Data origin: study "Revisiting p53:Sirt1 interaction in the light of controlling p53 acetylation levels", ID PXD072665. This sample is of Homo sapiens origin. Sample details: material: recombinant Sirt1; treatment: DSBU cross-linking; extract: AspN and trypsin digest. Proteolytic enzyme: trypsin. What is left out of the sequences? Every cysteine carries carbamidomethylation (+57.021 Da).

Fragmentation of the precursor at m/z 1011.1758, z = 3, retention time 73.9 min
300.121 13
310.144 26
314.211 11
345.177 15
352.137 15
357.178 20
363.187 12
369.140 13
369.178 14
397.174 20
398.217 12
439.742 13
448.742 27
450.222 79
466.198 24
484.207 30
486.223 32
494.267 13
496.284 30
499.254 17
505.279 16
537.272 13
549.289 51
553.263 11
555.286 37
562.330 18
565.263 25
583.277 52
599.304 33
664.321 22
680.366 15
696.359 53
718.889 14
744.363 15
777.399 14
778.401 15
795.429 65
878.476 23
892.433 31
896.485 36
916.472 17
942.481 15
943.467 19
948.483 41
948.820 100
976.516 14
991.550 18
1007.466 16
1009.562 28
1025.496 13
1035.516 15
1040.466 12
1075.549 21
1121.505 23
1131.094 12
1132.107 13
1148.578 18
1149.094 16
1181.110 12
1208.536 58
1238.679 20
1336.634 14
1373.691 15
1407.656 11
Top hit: TSPPDSSVIVTLLDQAAKSNDDLDVSESK
Certainty: fairly high
Error: +5.8 ppm
Matched intensity: 49%
Cleavages seen: 14 of 28
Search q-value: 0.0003
Protein: NAD-dependent protein deacetylase sirtuin-1 (SIRT1, Q96EB6)
Protein positions: 544-572
Organism: Homo sapiens
Measured neutral mass: 3030.506 Da
Stretches of unproven order: T1-S2, P4-V8, I9-A16, E27-K29
Assignments:
y3 363.187
y4 450.222
y5 549.289
y6 664.321
y7 777.399
y8 892.433
y9 1007.466
y10 1121.505
y11 1208.536
y12 1336.634
y13 1407.656
y21²⁺ 1131.094
y26²⁺ 1373.691
y27³⁺ 948.483
y3-H2O 345.177
int. PDS 300.121
int. PPD 310.144
int. IVT 314.211
int. LDQ 357.178
int. SPPD 397.174
int. PPDSS 484.207
int. PDSSV 486.223
int. PPDSSV 583.277
int. PDSSVI 599.304
y27³⁺ iso1 948.820